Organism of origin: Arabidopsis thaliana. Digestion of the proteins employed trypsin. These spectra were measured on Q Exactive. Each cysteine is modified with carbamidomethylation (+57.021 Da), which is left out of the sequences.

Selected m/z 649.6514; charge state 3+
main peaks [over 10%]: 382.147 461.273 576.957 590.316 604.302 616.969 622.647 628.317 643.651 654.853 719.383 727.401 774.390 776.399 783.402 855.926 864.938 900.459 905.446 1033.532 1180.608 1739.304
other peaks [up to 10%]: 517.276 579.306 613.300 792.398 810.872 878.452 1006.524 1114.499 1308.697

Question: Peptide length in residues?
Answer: Residue count: 16.

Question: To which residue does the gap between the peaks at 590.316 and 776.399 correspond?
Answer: The gap equals 186.083 and corresponds to tryptophan (W), which has a residue mass of 186.079.

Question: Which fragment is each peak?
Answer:
- 461.273: y5
- 590.316: y6 +E
- 776.399: y7 +W
- 905.446: y8 +E
- 1033.532: y9 +K
- 517.276: y9^2
- 1180.608: y10 +F
- 1308.697: y11 +K
- 654.853: y11^2
- 719.383: y12^2 +E
- 783.402: y13^2 +Q
- 864.938: y14^2 +Y
- 576.957: y14^3
- 900.459: y15^2 +A
- 382.147: b3 +M[+15.9949]AY
- 774.390: y13-H2O^2
- 855.926: y14-H2O^2
- 628.317: parent-CH4SO^3
- 643.651: parent-H2O^3

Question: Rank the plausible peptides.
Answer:
1) M[+15.9949]AYQEKFKEWESAGVK, firm